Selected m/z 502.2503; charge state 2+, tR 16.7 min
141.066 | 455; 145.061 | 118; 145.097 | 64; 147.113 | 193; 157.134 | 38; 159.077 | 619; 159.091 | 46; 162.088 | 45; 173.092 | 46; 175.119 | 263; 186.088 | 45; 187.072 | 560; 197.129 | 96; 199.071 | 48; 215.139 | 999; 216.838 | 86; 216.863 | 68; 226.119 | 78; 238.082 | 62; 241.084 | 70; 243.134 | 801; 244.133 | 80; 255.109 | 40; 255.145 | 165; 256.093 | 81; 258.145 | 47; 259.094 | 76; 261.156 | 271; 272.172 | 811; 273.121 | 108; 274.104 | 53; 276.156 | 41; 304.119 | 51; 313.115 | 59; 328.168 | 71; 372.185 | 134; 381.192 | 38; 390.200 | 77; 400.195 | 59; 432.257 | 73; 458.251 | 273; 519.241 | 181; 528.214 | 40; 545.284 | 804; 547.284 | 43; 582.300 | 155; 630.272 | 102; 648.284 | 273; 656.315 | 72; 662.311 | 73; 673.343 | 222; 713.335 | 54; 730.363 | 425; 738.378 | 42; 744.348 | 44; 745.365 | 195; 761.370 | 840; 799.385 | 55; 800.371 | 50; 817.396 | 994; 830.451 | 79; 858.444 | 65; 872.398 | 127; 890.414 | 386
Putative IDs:
1) IEIEEENK | 99%
Chemical formula: C42H70N10O18
Theoretical neutral mass: 1002.4870 Da
Mass error: -0.9 ppm
Share of listed intensity explained: 36%
Backbone bonds with an ion: 7 of 7
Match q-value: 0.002
Neutral mass: 1002.486 Da
Order not shown by the fragments: none
Identified fragments: {"147.113": "y1", "215.139": "a2", "243.134": "b2", "244.133": "y2-NH3", "261.156": "y2", "372.185": "y3-H2O", "381.192": "y6(2+)", "390.200": "y3", "519.241": "y4", "630.272": "y5-H2O", "648.284": "y5", "744.348": "y6-NH3", "761.370": "y6", "872.398": "y7-H2O", "890.414": "y7"}

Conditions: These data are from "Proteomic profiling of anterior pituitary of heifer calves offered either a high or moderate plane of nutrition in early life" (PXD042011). The sample material stems from Bos taurus. The digest was prepared with trypsin. MS instrument: Q Exactive HF | fragmentation: HCD.